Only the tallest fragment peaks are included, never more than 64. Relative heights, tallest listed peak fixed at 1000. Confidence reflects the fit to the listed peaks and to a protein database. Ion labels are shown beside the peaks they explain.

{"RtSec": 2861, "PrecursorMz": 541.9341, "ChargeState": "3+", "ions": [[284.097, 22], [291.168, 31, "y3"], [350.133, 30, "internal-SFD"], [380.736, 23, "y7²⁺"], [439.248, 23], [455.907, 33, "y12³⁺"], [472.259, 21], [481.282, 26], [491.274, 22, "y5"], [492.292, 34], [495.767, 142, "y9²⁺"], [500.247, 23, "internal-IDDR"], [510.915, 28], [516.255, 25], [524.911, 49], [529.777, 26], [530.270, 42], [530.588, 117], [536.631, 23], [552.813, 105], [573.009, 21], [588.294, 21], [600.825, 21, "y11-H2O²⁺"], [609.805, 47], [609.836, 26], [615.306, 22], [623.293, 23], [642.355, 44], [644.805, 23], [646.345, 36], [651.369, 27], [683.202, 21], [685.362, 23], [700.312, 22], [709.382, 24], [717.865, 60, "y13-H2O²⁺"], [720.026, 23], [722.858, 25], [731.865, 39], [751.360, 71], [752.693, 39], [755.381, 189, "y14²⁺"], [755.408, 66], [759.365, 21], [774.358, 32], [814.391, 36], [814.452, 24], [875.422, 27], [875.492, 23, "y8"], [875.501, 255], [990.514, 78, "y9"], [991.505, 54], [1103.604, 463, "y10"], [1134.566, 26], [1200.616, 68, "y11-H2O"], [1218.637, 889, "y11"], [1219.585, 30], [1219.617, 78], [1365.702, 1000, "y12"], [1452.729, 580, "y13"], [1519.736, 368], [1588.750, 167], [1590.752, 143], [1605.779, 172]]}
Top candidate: NGSFDIDDRISLGSK
P(correct): 0.99
PTMs: none
Chemical formula: C68H110N20O26
Theoretical neutral mass: 1622.7900 Da
Mass error: -5.9 ppm
Explained intensity: 58%
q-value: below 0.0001
Precursor neutral mass: 1622.780 Da
Order not fixed by the main ion series: R9-I10, S11-L12, G13-K15

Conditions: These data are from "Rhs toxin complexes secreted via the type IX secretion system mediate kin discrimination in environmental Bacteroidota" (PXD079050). In terms of species, the sample is from Chryseobacterium nematophagum. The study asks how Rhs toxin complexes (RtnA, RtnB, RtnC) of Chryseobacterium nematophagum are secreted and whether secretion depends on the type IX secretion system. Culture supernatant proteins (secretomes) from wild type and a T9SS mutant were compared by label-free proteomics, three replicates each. Sample conditions: material: culture supernatant (secreted proteins); genotype: wild type; time: overnight culture; extract: TCA precipitation. Enzyme: trypsin. Mass spectrometer: timsTOF HT.